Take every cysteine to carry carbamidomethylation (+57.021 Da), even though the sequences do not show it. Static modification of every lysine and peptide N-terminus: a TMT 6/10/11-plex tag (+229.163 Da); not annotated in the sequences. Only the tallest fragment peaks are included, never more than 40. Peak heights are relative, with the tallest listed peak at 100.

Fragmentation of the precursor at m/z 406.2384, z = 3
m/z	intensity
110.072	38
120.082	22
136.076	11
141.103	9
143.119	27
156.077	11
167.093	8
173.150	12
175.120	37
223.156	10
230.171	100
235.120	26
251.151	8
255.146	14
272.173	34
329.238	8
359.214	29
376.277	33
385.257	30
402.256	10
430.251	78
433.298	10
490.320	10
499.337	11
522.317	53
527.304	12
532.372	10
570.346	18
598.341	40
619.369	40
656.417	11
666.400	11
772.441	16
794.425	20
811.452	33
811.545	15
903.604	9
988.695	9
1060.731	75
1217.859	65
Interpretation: EAPAPHIPR (confidence 99%)
Molecular formula: C52[13C]4H90N15[15N]O14 | Monoisotopic mass: 1215.6927 Da | Precursor error: +0.6 ppm | Protein match: Biotin carboxylase (accC2, Q0K6X4) | Protein positions: 242-250 | Organism: Cupriavidus necator | Precursor neutral mass: 1215.693 Da | Termini: one end was not made by the enzyme
Marked peaks: 175.120 y1 +R | 272.173 y2 +P | 385.257 y3 +I | 522.317 y4 +H | 619.369 y5 +P | 359.214 b1 +E | 430.251 b2 +A | 527.304 b3 +P | 598.341 b4 +A | 255.146 y2-NH3 | 402.256 a2 | 570.346 a4 | 223.156 HI-CO internal | 235.120 PH internal | 251.151 HI internal | 110.072 Imm-H | 230.171 whole tag

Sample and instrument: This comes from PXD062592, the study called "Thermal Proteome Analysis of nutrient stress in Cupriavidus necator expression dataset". The material is from Cupriavidus necator H16. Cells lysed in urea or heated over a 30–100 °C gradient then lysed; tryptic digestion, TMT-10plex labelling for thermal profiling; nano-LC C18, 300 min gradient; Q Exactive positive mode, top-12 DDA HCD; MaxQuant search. Experimental condition: strain: H16; material: cells. Cleavage enzyme: trypsin. Mass spectrometer: Q Exactive. Processing: isotope clusters collapsed and converted to charge 1; other peaks left as measured.